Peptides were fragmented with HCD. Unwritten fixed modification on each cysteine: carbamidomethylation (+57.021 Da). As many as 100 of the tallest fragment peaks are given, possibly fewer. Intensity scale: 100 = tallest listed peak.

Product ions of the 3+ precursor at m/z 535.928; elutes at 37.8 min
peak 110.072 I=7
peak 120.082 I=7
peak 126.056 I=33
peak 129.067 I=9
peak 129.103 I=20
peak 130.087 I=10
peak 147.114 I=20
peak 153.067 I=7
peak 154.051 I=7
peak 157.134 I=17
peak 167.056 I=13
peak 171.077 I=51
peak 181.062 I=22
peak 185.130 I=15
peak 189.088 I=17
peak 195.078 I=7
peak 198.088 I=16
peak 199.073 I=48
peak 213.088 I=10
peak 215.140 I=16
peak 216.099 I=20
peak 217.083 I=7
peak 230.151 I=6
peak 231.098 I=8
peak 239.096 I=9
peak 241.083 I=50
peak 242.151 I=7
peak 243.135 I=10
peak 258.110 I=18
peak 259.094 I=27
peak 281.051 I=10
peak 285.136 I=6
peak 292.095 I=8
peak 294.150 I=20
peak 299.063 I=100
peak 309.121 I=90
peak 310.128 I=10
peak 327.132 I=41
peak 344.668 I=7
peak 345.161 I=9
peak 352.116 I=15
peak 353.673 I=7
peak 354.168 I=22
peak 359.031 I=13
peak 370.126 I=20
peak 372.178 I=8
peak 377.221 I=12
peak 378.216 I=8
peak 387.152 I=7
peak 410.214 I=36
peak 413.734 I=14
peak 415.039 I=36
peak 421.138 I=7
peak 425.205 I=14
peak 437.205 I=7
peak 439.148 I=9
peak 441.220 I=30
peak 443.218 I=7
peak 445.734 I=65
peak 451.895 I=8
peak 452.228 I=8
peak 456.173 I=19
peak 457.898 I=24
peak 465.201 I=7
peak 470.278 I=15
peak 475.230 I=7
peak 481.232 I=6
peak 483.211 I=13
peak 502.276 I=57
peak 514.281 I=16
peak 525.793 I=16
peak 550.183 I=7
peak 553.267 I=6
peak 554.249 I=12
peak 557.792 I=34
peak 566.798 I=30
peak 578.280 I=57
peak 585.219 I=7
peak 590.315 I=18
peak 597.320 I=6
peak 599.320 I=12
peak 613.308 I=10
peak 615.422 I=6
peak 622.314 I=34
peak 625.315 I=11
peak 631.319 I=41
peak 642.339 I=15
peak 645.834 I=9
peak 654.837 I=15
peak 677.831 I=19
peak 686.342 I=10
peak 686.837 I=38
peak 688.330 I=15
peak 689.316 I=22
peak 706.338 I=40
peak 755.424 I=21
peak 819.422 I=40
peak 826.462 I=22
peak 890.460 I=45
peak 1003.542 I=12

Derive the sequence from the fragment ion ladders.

Taking the precursor at m/z 535.928 with its charge of 3+, we get a neutral mass of 1604.762 Da.

In the y series, reading runs from the C-terminus and begins at water plus a proton (19.018):
y1 147.114: +128.096 = K
y2 294.150: +147.036 = M(+15.99)
y3 441.220: +147.070 = F
y4 578.280: +137.060 = H
y5 706.338: +128.058 = Q
y6 819.422: +113.084 = L/I
y7 890.460: +71.038 = A
y8 1003.542: +113.082 = L/I
From: last y ion; to: whole peptide (MH+); difference: 602.23 = an open gap

From these steps alone: [602.23]LALQHFM[Oxidation]K. Each L may be isoleucine.

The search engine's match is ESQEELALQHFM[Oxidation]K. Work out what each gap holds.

Gap 602.23 -> ESQEE (602.218)
Whole peptide: calculated 1604.750 Da, measured 1604.762.

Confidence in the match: 99%
Fragment matches: 445.734 = y7 2+ | 502.276 = y8 2+ | 578.280 = y4 | 241.083 = int. EE-H2O | 199.073 = b2-H2O | 890.460 = y7 | 327.132 = b3-H2O | 631.319 = y10 2+ | 819.422 = y6 | 706.338 = y5 | 686.837 = y11-NH3 2+ | 410.214 = y6 2+ | 622.314 = y10-H2O 2+ | 557.792 = y9-H2O 2+ | 441.220 = y3 | 566.798 = y9 2+ | 259.094 = int. EE | 826.462 = y7-CH4SO | 354.168 = int. EEL-H2O | 689.316 = y5-NH3 | 755.424 = y6-CH4SO | 294.150 = y2 | 129.103 = y1-H2O | 216.099 = int. SQ | 147.114 = y1 | 456.173 = b4-H2O | 258.110 = int. QE | 157.134 = int. LA-CO | 189.088 = a2 | 215.140 = int. EL-CO | 198.088 = int. SQ-H2O | 514.281 = y4-CH4SO | 470.278 = y8-CH4SO 2+ | 642.339 = y5-CH4SO | 185.130 = int. LA | 413.734 = y7-CH4SO 2+ | 377.221 = y3-CH4SO | 1003.542 = y8 | 599.320 = y10-CH4SO 2+ | 243.135 = int. EL | 686.342 = y11-H2O 2+ | 130.087 = y1-NH3 | 345.161 = y5-NH3 2+ | 231.098 = int. EE-CO | 378.216 = y6-CH4SO 2+ | 372.178 = int. EEL | 217.083 = b2 | 443.218 = int. EELA | 242.151 = int. LQ | 110.072 = imm(H) | 353.673 = y5 2+ | 387.152 = int. QEE | 585.219 = b5-H2O | 120.082 = imm(F) | 230.151 = y2-CH4SO | 285.136 = int. HF